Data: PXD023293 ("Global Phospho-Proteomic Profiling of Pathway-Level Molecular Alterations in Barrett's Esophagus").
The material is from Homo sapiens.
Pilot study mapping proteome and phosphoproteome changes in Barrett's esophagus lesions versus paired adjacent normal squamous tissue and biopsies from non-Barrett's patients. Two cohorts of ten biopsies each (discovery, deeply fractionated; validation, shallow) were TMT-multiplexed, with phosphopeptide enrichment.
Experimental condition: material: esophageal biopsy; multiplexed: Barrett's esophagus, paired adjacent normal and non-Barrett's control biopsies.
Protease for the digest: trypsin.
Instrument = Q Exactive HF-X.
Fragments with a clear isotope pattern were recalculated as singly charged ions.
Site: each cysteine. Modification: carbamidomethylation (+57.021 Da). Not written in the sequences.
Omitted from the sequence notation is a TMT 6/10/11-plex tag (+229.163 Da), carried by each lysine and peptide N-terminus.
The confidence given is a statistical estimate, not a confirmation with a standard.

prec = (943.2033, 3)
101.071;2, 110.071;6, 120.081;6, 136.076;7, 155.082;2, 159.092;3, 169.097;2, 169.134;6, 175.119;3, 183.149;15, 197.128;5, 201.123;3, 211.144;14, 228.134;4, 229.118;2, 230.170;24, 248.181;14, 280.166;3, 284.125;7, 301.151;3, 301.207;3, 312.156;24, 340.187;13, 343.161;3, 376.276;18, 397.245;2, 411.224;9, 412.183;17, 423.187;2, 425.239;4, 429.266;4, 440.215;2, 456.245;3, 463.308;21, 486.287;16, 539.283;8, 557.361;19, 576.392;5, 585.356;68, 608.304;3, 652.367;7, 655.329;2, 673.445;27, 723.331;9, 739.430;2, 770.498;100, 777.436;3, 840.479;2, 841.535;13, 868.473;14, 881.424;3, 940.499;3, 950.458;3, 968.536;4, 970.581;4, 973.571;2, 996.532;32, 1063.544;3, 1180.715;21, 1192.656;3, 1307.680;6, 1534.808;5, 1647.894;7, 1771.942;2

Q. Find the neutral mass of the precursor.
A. Subtract 1.00728 from the m/z and multiply the result by 3: 2826.588 Da.

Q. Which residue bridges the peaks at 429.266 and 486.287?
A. Here the gap is 57.021, a match for glycine (G) with its residue mass of 57.021.

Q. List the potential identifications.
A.
  AGAGVPGEQPVDLNLPLEAPPISK	99%

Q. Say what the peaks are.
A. y1+ (376.276) | y2+ (463.308) | y3+ (576.392) | y4+ (673.445) | y5+ (770.498) | y6+ (841.535) | y7+ (970.581) | y9+ (1180.715) | b1+ (301.207) | b3+ (429.266) | b4+ (486.287) | b5+ (585.356) | b7+ (739.430) | b8+ (868.473) | b9+ (996.532) | b11+ (1192.656) | b12+ (1307.680) | b14+ (1534.808) | b15+ (1647.894) | a5+ (557.361) | a8+ (840.479) | a9+ (968.536) | internal PG (155.082) | internal AP (169.097) | internal VP-CO (169.134) | internal LP-CO (183.149) | internal VP (197.128) | internal IS (201.123) | internal LP (211.144) | internal LN (228.134) | internal DL (229.118) | internal PGE (284.125) | internal PVD (312.156) | internal PLE (340.187) | internal DLN (343.161) | internal PLEA (411.224) | internal PGEQ (412.183) | internal PVDL (425.239) | internal QPVD (440.215) | internal DLNL (456.245) | internal PVDLN (539.283) | internal PGEQPV (608.304) | internal PVDLNL (652.367) | immonium Q (101.071) | intact tag (230.170)

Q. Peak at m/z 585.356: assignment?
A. m/z 585.356 represents b5+, namely the first 5 residues (AGAGV), charge 1+.

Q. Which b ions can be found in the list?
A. b1, b3, b4, b5, b7, b8, b9, b11, b12, b14 and b15.

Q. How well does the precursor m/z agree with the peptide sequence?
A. The computed m/z is 943.2038; the error is therefore -0.6 ppm.